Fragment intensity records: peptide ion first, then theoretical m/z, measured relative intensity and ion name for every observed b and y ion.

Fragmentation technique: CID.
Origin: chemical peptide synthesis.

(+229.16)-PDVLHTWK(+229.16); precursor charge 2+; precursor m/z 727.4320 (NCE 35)
376.276=70 y1+, 442.250=80 b2+, 541.318=30 b3+, 562.355=40 y2+
654.402=60 b4+, 663.403=999 y3+, 791.461=30 b5+, 800.462=50 y4+
892.509=20 b6+, 913.546=30 y5+, 1012.614=70 y6+, 1078.588=20 b7+

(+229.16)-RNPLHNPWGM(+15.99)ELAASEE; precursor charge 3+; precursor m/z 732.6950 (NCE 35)
424.259=148 b5++, 435.172=37 y4+, 481.280=185 b6++, 506.209=74 y5+
529.806=74 b7++, 597.367=259 b3+, 619.293=148 y6+, 622.846=222 b8++
651.357=185 b9++, 710.451=185 b4+, 724.875=111 b10++, 748.336=37 y7+
789.396=185 b11++, 800.359=259 y14++, 845.938=259 b12++, 848.885=37 y15++
881.456=666 b13++, 895.371=74 y8+, 916.975=999 b14++, 952.393=111 y9+
960.491=370 b15++, 961.553=74 b6+, 1025.012=259 b16++, 1235.525=74 y11+

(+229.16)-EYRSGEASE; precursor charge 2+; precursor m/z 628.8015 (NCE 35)
235.092=130 y2+, 306.130=30 y3+, 359.213=280 b1+, 368.167=20 y7++
383.208=70 b4++, 411.719=120 b5++, 435.172=20 y4+, 449.699=30 y8++
476.240=999 b6++, 492.194=60 y5+, 511.759=340 b7++, 522.276=90 b2+
555.275=649 b8++, 579.226=140 y6+, 678.377=90 b3+, 735.327=60 y7+
765.409=20 b4+, 822.431=40 b5+, 898.390=549 y8+, 951.473=70 b6+
1022.510=90 b7+, 1109.542=20 b8+

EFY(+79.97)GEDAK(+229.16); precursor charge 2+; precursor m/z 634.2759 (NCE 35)
277.118=10 b2+, 346.195=10 y4++, 376.276=929 y1+, 447.313=569 y2+
496.220=619 y6++, 520.148=40 b3+, 562.340=999 y3+, 569.755=60 y7++
577.169=20 b4+, 691.382=110 y4+, 706.212=70 b5+, 748.404=360 y5+
821.239=50 b6+, 892.276=80 b7+, 991.434=80 y6+

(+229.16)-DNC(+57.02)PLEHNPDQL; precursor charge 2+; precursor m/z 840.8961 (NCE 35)
260.160=20 y2+, 345.197=110 b1+, 375.187=20 y3+, 459.240=40 b2+
472.240=270 y4+, 483.238=10 y8++, 548.258=230 b7++, 586.283=120 y5+
605.280=629 b8++, 611.780=30 y10++, 619.271=120 b3+, 653.806=100 b9++
668.801=30 y11++, 711.319=839 b10++, 716.323=80 b4+, 723.342=190 y6+
775.349=999 b11++, 829.408=140 b5+, 852.385=20 y7+, 958.450=490 b6+
965.469=10 y8+, 1062.521=80 y9+, 1095.509=430 b7+, 1209.552=739 b8+
1222.552=10 y10+, 1336.595=80 y11+, 1421.632=20 b10+